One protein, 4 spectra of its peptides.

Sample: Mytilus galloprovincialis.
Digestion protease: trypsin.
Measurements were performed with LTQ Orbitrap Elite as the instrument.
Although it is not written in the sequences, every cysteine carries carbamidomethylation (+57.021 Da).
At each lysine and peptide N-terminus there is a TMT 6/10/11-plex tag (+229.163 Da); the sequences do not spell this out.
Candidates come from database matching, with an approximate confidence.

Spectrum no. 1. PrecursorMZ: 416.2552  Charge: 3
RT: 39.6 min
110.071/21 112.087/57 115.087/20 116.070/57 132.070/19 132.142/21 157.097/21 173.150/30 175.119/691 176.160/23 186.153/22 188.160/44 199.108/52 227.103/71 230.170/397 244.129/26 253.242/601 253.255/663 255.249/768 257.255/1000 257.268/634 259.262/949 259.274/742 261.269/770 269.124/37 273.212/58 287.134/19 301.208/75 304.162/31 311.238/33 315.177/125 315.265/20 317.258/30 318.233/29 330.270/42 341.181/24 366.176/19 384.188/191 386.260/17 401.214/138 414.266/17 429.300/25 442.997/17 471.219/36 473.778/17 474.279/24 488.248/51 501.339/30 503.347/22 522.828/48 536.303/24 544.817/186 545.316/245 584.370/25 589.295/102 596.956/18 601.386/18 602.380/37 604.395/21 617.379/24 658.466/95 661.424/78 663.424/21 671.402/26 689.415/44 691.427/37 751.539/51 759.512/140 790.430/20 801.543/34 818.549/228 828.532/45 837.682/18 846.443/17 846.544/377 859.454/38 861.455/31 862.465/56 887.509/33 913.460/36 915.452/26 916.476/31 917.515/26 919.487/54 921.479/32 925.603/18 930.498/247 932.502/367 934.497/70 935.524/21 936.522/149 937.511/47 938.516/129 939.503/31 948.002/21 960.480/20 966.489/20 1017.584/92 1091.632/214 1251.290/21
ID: AKTSPER
Certainty: almost certain
Annotation: 175.119 = y1, 230.170 = whole tag, 846.544 = b4, 818.549 = a4, 384.188 = y3-NH3, 759.512 = b3, 401.214 = y3, 589.295 = y5, 658.466 = b2, 301.208 = b1, 273.212 = a1, 112.087 = imm(R-NH3), 488.248 = y4, 828.532 = b4-H2O, 471.219 = y4-NH3, 304.162 = y2, 287.134 = y2-NH3, 473.778 = y6++

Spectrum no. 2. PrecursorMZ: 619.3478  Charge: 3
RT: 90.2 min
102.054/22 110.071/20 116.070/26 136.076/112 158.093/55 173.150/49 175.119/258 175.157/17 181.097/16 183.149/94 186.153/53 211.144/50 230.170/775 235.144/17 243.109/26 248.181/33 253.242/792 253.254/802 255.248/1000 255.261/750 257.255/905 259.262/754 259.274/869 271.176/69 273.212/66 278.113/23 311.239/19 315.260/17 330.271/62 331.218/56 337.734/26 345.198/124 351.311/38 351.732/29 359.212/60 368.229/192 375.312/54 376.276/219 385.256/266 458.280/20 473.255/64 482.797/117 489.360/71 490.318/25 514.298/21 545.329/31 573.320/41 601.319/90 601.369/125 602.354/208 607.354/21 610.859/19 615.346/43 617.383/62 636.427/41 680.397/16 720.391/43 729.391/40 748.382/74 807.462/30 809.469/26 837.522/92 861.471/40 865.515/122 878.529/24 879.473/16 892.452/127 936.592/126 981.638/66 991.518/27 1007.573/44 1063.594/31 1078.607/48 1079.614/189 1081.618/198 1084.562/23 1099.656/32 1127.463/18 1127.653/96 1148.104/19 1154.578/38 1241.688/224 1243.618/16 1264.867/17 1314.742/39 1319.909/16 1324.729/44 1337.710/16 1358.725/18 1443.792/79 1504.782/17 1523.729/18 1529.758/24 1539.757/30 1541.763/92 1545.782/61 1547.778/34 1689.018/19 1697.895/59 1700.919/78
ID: DKYVYNTEPLR
Certainty: almost certain
Annotation: 230.170 = whole tag, 385.256 = y3, 175.119 = y1, 1241.688 = b6, 368.229 = y3-NH3, 892.452 = y7, 345.198 = b1, 865.515 = b3, 482.797 = b4++, 136.076 = imm(Y), 1127.653 = b5, 837.522 = a3, 271.176 = y2-NH3, 158.093 = y1-NH3, 1324.729 = b7-H2O, 615.346 = y5, 729.391 = y6, 1154.578 = y9, 1099.656 = a5, 351.732 = b2++, 991.518 = y8, 102.054 = imm(E), 514.298 = y4

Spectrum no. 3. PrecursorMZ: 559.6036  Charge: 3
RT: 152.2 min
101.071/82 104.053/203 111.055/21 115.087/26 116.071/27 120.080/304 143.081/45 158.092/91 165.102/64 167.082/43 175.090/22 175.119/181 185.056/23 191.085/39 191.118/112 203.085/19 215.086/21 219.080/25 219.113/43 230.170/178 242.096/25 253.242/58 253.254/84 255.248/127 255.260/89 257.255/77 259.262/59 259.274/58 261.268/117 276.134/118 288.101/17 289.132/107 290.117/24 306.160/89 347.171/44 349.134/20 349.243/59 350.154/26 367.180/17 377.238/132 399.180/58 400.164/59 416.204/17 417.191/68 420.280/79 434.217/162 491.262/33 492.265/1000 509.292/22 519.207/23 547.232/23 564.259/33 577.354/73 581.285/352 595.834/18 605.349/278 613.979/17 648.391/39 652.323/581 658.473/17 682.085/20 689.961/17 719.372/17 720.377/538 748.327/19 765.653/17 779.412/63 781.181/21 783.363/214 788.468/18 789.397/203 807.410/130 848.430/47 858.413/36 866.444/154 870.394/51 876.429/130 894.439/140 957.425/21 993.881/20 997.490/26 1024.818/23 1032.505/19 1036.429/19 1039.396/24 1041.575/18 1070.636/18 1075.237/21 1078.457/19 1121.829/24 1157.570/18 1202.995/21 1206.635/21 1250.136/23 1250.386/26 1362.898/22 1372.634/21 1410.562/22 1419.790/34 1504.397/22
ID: FDIDSSMAFQMR
Certainty: almost certain
Annotation: 492.265 = b2, 652.323 = y5, 720.377 = b4, 581.285 = y4, 120.080 = imm(F), 605.349 = b3, 783.363 = y6, 789.397 = b5-H2O, 104.053 = imm(M), 175.119 = y1, 230.170 = whole tag, 434.217 = y3, 866.444 = a6, 894.439 = b6, 377.238 = b1, 807.410 = b5, 876.429 = b6-H2O, 276.134 = internal-FQ, 191.118 = internal-AF-CO, 289.132 = y2-NH3, 158.092 = y1-NH3, 306.160 = y2, 101.071 = imm(Q), 577.354 = a3, 417.191 = y3-NH3, 779.412 = a5, 349.243 = a1, 870.394 = y7, 347.171 = internal-AFQ, 219.113 = internal-AF, 191.085 = internal-SM-CO, 564.259 = y4-NH3, 350.154 = internal-MAF, 219.080 = internal-SM, 290.117 = internal-SMA, 175.090 = internal-MA-CO, 957.425 = y8, 203.085 = internal-MA, 416.204 = y3-H2O

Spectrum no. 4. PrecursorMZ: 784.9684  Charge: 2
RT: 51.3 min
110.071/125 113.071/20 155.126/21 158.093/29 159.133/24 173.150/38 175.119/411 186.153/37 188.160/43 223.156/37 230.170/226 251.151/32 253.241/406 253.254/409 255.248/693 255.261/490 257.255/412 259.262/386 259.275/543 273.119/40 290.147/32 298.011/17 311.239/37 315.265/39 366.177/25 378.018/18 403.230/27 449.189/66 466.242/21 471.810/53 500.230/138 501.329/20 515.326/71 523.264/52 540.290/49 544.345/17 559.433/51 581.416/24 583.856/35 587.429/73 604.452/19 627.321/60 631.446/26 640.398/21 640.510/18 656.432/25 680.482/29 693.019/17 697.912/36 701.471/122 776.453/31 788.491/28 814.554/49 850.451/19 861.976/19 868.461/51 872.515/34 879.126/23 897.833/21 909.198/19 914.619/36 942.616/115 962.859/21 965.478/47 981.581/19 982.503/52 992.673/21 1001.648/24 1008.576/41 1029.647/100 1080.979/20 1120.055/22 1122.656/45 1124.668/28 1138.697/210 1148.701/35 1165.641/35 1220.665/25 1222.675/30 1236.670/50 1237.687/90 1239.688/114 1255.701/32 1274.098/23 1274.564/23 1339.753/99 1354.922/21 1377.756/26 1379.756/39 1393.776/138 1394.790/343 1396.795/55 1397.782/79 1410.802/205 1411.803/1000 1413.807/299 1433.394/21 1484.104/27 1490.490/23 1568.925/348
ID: KNLQSHLDR
Certainty: almost certain
Annotation: 175.119 = y1, 1568.925 = p, 230.170 = whole tag, 110.071 = imm(H), 701.471 = b2, 942.616 = b4, 1029.647 = b5, 587.429 = b1, 515.326 = b5++, 627.321 = y5, 471.810 = b4++, 523.264 = y4-NH3, 982.503 = y8, 868.461 = y7, 559.433 = a1, 540.290 = y4, 814.554 = b3, 965.478 = y8-NH3, 273.119 = y2-NH3, 697.912 = b8++, 914.619 = a4, 583.856 = b6++, 1148.701 = b6-H2O, 290.147 = y2, 776.453 = p-NH3++, 158.093 = y1-NH3, 403.230 = y3, 366.177 = internal-HLD, 1001.648 = a5, 466.242 = internal-LQSH, 640.398 = b7++, 850.451 = y7-H2O

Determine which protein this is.
Vitellogenin (MGAL_10B083961, A0A8B6F3S5).